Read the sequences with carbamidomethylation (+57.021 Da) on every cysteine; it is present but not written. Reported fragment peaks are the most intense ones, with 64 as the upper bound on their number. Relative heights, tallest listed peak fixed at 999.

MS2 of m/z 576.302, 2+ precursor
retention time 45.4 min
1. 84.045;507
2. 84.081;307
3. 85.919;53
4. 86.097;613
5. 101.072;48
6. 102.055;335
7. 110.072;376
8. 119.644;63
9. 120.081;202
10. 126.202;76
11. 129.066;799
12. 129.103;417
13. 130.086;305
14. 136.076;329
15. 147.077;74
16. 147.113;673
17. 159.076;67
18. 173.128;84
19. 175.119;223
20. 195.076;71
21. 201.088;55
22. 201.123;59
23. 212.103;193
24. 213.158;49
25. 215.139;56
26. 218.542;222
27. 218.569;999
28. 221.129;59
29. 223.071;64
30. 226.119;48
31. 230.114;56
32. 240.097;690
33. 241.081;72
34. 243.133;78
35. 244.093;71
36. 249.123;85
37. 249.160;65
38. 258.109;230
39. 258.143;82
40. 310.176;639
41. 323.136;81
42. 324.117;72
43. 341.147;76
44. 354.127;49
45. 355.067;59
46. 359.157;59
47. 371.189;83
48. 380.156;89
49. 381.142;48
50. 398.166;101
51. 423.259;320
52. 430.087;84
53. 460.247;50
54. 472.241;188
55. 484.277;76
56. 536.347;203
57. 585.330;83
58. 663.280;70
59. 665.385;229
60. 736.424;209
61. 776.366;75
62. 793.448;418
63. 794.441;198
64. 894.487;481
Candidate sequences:
1. EQTGAELLYK - 99%
Elemental formula: C51H82N12O18; From protein: SD10334p (unc-45, Q960B1); Location: 175-184; Neutral mass: 1150.589 Da; Order not fixed by the main ion series: E1-Q2
Identified fragments: 84.045 -> E-H2O immonium; 84.081 -> K-NH3 immonium; 86.097 -> L/I immonium; 101.072 -> Q immonium; 102.055 -> a1+; 129.066 -> internal GA; 129.103 -> y1-H2O+; 130.086 -> y1-NH3+; 136.076 -> Y immonium; 147.113 -> y1+; 159.076 -> internal TG; 201.088 -> internal AE; 215.139 -> internal EL-CO; 230.114 -> a2+; 240.097 -> b2-H2O+; 241.081 -> b2-NH3+; 243.133 -> internal EL; 258.109 -> b2+; 310.176 -> y2+; 341.147 -> b3-H2O+; 359.157 -> b3+; 398.166 -> b4-H2O+; 423.259 -> y3+; 536.347 -> y4+; 665.385 -> y5+; 736.424 -> y6+; 793.448 -> y7+; 894.487 -> y8+

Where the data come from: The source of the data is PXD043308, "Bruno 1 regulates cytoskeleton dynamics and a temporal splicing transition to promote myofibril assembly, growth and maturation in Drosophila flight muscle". Organism of origin: Drosophila melanogaster. Sample details: material: flight muscle. Digestion: trypsin. Instrument and fragmentation method: Q Exactive HF, HCD.